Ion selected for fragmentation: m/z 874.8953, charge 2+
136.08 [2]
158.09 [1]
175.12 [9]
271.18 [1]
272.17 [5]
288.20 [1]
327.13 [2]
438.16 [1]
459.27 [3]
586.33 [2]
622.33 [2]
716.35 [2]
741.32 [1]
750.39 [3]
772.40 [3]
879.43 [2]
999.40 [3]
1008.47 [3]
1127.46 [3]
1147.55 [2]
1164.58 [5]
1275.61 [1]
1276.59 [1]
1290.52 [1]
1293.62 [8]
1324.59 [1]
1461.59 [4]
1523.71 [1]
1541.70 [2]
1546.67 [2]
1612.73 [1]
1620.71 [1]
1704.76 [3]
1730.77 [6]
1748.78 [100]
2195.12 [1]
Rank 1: [Gln->pyro-Glu]-QNTEEREEQYGNIR, probability 0.99
Calculated monoisotopic mass: 1747.7762 Da
Precursor mass error: -0.1 ppm
Matched intensity: 85%
Cleavages seen: 11 of 13
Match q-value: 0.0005
Organism: Spodoptera frugiperda
Precursor neutral mass: 1747.776 Da
Residues the ladder does not order: Q1-N2, G11-N12
Marked peaks:
175.12,y1+
288.20,y2+
459.27,y4+
622.33,y5+
750.39,y6+
879.43,y7+
1008.47,y8+
1164.58,y9+
1293.62,y10+
1523.71,y12+
327.13,b3+
741.32,b6+
999.40,b8+
1127.46,b9+
1290.52,b10+
1461.59,b12+
158.09,y1-NH3+
271.18,y2-NH3+
1147.55,y9-NH3+
1275.61,y10-H2O+
1276.59,y10-NH3+
438.16,b4-H2O+
1748.78,parent+
136.08,immonium Y

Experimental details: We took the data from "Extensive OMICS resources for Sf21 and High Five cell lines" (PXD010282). Species in the dataset: Spodoptera frugiperda and Trichoplusia ni. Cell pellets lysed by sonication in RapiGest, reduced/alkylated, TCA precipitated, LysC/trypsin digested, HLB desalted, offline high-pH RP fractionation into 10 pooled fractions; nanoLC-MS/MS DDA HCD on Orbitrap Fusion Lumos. Experimental condition: strain: Sf21; material: cells; extract: tryptic peptides, high pH reversed-phase prefractionated; method: MaxQuant Andromeda peak list, HCD FTMS. Cleaved with trypsin. Note that fragments of known charge are reported as if singly charged.